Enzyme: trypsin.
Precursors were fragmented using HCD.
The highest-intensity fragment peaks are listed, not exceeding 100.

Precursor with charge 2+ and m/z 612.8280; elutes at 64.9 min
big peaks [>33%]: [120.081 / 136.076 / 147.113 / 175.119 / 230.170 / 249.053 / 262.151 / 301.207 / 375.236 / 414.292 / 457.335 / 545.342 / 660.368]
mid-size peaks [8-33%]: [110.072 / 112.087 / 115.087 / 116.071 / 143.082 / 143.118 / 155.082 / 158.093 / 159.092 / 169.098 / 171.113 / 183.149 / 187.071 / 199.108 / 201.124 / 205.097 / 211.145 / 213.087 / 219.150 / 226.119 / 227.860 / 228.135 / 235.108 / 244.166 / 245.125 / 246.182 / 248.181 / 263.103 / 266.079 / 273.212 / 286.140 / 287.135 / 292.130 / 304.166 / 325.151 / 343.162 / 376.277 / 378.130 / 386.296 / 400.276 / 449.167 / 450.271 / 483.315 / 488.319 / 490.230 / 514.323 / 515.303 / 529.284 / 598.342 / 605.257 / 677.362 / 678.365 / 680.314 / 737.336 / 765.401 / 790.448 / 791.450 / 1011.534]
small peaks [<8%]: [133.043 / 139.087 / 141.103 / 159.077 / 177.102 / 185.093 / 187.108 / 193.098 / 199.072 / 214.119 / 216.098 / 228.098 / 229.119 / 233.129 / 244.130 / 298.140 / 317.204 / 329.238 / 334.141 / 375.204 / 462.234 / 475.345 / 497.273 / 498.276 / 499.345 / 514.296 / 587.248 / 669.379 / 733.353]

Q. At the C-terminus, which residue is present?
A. Arginine (R)

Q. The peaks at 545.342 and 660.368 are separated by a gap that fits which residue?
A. Between the peaks lies a gap of 115.026, matching aspartate (D), for which the residue mass is 115.027.

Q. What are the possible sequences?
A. [TMT6plex]-ALC[Trioxidation]DGLISR, 90%

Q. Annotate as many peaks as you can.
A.
112.087  imm(R-NH3)
158.093  y1-NH3+
175.119  y1+
230.170  intact tag
245.125  y2-NH3+
262.151  y2+
273.212  a1+
286.140  int DGL
301.207  b1+
375.236  y3+
386.296  a2+
414.292  b2+
488.319  y4+
545.342  y5+
660.368  y6+
680.314  b4+
737.336  b5+

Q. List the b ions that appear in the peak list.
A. b1, b2, b4 and b5.

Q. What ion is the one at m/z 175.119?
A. m/z 175.119, ion y1+, the last residue (R), charge 1+.